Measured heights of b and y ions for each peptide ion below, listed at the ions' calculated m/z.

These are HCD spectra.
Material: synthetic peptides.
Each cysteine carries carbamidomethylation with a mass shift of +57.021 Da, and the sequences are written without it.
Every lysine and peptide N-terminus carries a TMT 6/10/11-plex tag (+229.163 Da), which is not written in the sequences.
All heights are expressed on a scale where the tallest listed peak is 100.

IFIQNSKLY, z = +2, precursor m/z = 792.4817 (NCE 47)
343.254	100	b1
490.323	80	b2
603.407	23	b3
652.423	6	y3
731.465	14	b4
739.455	8	y4
845.508	9	b5
853.498	5	y5
932.540	4	b6
981.557	4	y6
1094.641	2	y7
1241.709	1	y8

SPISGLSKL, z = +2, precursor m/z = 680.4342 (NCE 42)
317.202	100	b1
414.255	4	b2
489.360	20	y2
522.337	2	y8++
527.339	20	b3
576.392	36	y3
614.371	15	b4
614.887	6	b8++
671.393	18	b5
689.476	9	y4
746.497	22	y5
784.477	14	b6
833.529	43	y6
871.509	7	b7
946.613	7	y7
1043.666	41	y8

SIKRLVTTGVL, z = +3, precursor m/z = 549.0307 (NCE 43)
132.102	71	y1
231.170	15	y2
288.192	1	y3
317.202	14	b1
394.276	18	b3++
430.286	7	b2
528.868	9	b5++
578.403	12	b6++
608.403	5	y9++
628.926	20	b7++
664.945	21	y10++
679.450	38	b8++
707.961	100	b9++
757.495	5	b10++
787.544	2	b3
1328.883	6	y10

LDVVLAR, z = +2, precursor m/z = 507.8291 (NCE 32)
175.119	96	y1
246.156	7	y2
343.254	17	b1
359.240	5	y3
458.281	77	b2
557.377	99	y5
656.418	100	b4
672.404	34	y6
769.502	76	b5
840.539	47	b6

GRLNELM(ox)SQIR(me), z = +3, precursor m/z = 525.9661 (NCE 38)
189.135	100	y1
222.150	20	b2++
278.692	3	b3++
302.219	10	y2
335.714	13	b4++
389.218	1	y6++
400.235	53	b5++
430.277	24	y3
456.777	27	b6++
517.309	65	y4
530.295	18	b7++
556.377	3	b3
573.811	10	b8++
637.840	22	b9++
664.345	18	y5
694.382	5	b10++
777.429	4	y6
799.462	4	b5
912.546	2	b6